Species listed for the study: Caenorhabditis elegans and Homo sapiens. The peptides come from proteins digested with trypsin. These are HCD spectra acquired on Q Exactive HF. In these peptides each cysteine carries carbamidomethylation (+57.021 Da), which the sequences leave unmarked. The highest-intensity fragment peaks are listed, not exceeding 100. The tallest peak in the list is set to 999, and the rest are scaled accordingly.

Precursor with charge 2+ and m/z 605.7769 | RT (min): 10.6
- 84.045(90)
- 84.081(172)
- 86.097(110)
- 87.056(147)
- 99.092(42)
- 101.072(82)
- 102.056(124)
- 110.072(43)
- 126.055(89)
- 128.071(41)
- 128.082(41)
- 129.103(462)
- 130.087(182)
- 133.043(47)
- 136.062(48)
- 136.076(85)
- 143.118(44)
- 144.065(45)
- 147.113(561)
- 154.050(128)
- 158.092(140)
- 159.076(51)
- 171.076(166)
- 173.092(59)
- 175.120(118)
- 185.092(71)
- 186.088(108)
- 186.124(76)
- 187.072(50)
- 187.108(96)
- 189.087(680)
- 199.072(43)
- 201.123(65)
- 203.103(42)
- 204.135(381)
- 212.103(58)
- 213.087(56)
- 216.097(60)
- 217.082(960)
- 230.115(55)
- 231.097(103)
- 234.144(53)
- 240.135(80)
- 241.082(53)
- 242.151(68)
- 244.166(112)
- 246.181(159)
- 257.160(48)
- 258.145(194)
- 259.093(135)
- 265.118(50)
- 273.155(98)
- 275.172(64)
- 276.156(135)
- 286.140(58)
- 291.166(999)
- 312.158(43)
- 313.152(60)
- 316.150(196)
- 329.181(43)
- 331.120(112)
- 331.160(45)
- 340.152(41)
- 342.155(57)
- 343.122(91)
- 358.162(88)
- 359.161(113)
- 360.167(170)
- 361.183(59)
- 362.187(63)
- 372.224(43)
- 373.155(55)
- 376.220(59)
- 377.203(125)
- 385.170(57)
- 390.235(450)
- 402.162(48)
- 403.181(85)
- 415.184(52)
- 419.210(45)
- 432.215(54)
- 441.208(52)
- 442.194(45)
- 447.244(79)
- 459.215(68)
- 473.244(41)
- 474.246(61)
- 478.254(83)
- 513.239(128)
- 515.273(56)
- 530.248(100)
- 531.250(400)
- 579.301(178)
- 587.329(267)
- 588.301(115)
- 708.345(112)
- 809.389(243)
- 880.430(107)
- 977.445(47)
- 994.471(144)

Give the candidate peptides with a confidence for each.
SENATETTTEK (prob. 99%)

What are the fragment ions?
imm. E-H2O: 84.045
imm. K-NH3: 84.081
imm. N: 87.056
imm. E: 102.056
y1-H2O: 129.103
y1-NH3: 130.087
y1: 147.113
a2: 189.087
b2-H2O: 199.072
b2: 217.082
y2-H2O: 258.145
y2: 276.156
y3: 377.203
b4: 402.162
internal ATET: 403.181
y4: 478.254
y5: 579.301
y6: 708.345
y7: 809.389
y8: 880.430
y9-NH3: 977.445
y9: 994.471